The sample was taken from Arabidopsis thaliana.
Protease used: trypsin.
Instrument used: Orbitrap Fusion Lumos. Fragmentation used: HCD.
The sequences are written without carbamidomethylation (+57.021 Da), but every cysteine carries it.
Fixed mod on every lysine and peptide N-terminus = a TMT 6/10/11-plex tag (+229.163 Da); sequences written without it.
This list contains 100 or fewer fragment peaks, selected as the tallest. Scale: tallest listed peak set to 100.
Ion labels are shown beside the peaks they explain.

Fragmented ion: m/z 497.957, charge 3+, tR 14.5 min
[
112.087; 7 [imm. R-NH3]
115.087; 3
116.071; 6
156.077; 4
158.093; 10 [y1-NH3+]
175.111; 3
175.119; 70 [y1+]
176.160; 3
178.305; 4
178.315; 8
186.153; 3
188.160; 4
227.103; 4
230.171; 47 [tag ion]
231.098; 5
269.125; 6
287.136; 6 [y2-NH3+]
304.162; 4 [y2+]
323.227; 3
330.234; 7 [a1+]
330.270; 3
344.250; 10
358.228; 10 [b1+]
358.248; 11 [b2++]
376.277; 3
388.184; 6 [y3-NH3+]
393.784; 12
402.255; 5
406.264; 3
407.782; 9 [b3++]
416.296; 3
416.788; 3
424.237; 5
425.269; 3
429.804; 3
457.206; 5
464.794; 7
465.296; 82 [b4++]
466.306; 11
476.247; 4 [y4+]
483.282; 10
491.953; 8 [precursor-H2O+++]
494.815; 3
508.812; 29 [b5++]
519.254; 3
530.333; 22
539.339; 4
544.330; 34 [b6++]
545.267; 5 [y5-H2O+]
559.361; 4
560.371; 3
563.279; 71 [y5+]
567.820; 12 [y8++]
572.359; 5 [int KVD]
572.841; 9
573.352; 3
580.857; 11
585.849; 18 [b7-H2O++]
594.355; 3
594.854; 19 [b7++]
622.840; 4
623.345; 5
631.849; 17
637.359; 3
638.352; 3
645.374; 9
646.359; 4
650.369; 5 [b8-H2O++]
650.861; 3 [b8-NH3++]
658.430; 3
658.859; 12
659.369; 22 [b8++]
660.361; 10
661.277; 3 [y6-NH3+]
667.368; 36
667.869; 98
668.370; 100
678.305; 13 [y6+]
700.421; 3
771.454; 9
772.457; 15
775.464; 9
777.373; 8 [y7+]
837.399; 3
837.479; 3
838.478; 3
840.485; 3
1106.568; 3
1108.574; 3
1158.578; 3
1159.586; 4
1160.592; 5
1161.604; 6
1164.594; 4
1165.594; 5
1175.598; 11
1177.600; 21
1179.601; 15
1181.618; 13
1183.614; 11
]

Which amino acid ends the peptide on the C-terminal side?
R, arginine.

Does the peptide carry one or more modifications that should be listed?
The answer is no.

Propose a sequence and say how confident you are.
- QKVDSATER, secure, 99%

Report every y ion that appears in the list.
y1, y2, y4, y5, y6, y7 and y8.

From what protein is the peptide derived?
Protein BTR1 (BTR1, Q9LZ82), residues 302 to 310 (other genes whose proteins hold it: 2).

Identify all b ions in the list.
b1, b2, b3, b4, b5, b6, b7 and b8.